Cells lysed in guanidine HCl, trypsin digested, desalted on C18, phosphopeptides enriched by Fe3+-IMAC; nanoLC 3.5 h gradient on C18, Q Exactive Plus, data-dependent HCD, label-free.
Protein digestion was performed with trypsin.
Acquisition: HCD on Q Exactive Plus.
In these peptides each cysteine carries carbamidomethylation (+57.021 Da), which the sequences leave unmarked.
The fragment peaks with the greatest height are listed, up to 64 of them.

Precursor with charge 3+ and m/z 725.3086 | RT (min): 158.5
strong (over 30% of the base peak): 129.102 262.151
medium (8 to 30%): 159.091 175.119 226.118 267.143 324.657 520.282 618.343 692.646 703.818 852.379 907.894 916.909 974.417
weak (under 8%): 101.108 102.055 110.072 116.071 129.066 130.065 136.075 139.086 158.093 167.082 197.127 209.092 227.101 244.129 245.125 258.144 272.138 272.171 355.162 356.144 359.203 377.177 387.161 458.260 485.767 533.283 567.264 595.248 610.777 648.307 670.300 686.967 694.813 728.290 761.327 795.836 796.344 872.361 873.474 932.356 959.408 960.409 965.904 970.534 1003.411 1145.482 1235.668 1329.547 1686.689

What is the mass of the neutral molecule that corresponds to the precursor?
Evaluating 3 × (m/z − 1.00728) gives 2172.904 Da.

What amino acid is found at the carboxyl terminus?
It is arginine (R).

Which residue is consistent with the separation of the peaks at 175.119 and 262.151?
The gap is 87.032, which matches serine (S), residue mass 87.032.

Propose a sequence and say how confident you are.
KDELS[Phospho]DWSLAGEDDRDSR
Estimated probability: 99%

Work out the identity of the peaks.
m/z 262.15: y2
m/z 703.82: y12^2+
m/z 916.91: y16-H3PO4^2+
m/z 175.12: y1
m/z 974.42: y17-H3PO4^2+
m/z 324.66: y5^2+
m/z 226.12: b2-H2O
m/z 267.14: y4^2+
m/z 852.38: y15-H3PO4^2+
m/z 907.89: b16-H3PO4^2+
m/z 159.09: imm W
m/z 692.65: prec-H3PO4^3+
m/z 796.34: y14-H3PO4^2+ iso1
m/z 244.13: b2
m/z 795.84: y14-H3PO4^2+
m/z 610.78: y11^2+
m/z 227.10: b2-NH3
m/z 567.26: y10^2+
m/z 355.16: b3-H2O
m/z 377.18: y3
m/z 648.31: y5
m/z 694.81: y12-H2O^2+
m/z 102.06: imm E
m/z 670.30: b6-H3PO4
m/z 356.14: b3-NH3
m/z 761.33: y13^2+
m/z 387.16: int DDR
m/z 101.11: a1
m/z 245.13: y2-NH3
m/z 158.09: y1-NH3
m/z 533.28: y4
m/z 1003.41: y9-NH3
m/z 129.07: int AG

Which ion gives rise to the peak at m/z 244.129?
The annotation at m/z 244.129 is b2, which stands for the first 2 residues (KD), charge 1+.

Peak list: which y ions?
y1, y2, y3, y4, y5, y10, y11, y12 and y13.